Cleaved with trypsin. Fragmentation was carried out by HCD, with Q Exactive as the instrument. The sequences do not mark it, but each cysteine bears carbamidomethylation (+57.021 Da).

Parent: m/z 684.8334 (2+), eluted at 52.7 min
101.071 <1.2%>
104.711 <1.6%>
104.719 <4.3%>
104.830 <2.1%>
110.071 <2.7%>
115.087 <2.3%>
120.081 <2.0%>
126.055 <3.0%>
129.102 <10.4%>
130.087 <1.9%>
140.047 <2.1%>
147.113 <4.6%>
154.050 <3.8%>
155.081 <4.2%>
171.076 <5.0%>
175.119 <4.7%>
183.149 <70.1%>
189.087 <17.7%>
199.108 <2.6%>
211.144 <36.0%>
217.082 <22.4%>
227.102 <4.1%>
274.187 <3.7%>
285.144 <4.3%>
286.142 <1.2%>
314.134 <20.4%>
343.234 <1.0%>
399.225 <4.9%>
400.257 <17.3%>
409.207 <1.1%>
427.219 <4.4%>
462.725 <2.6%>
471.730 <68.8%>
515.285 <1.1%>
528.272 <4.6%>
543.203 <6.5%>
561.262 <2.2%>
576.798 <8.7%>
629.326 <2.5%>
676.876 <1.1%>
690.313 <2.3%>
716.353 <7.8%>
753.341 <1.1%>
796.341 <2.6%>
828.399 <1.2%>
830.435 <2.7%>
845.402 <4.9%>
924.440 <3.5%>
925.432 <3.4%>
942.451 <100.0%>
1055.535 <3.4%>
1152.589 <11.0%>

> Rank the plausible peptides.
SEPLPESNDGPVK
Chance of being right: 0.99

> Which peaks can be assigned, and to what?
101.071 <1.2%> none
104.711 <1.6%> none
104.719 <4.3%> none
104.830 <2.1%> none
110.071 <2.7%> none
115.087 <2.3%> none
120.081 <2.0%> none
126.055 <3.0%> none
129.102 <10.4%> y1-H2O
130.087 <1.9%> y1-NH3
140.047 <2.1%> none
147.113 <4.6%> y1
154.050 <3.8%> none
155.081 <4.2%> int. GP
171.076 <5.0%> none
175.119 <4.7%> none
183.149 <70.1%> int. PL-CO
189.087 <17.7%> a2
199.108 <2.6%> int. EP-CO
211.144 <36.0%> int. PL
217.082 <22.4%> b2
227.102 <4.1%> int. EP
274.187 <3.7%> none
285.144 <4.3%> none
286.142 <1.2%> a3
314.134 <20.4%> b3
343.234 <1.0%> y3
399.225 <4.9%> a4
400.257 <17.3%> y4
409.207 <1.1%> b4-H2O
427.219 <4.4%> b4
462.725 <2.6%> y9-H2O 2+
471.730 <68.8%> y9 2+
515.285 <1.1%> y5
528.272 <4.6%> y10 2+
543.203 <6.5%> int. PESND
561.262 <2.2%> none
576.798 <8.7%> y11 2+
629.326 <2.5%> y6
676.876 <1.1%> none
690.313 <2.3%> none
716.353 <7.8%> y7
753.341 <1.1%> none
796.341 <2.6%> none
828.399 <1.2%> none
830.435 <2.7%> none
845.402 <4.9%> y8
924.440 <3.5%> y9-H2O
925.432 <3.4%> y9-NH3
942.451 <100.0%> y9
1055.535 <3.4%> y10
1152.589 <11.0%> y11

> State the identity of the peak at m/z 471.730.
It is y9 2+ at m/z 471.730: the last 9 residues (PESNDGPVK), charge 2+.

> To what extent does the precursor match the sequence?
The calculated value is m/z 684.8357, and the resulting error is -3.4 ppm.

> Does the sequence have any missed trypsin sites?
No missed cleavages.

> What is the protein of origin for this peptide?
Protein disulfide-isomerase (NEMVEDRAFT_v1g218982, A7SXD7), residues 352 to 364.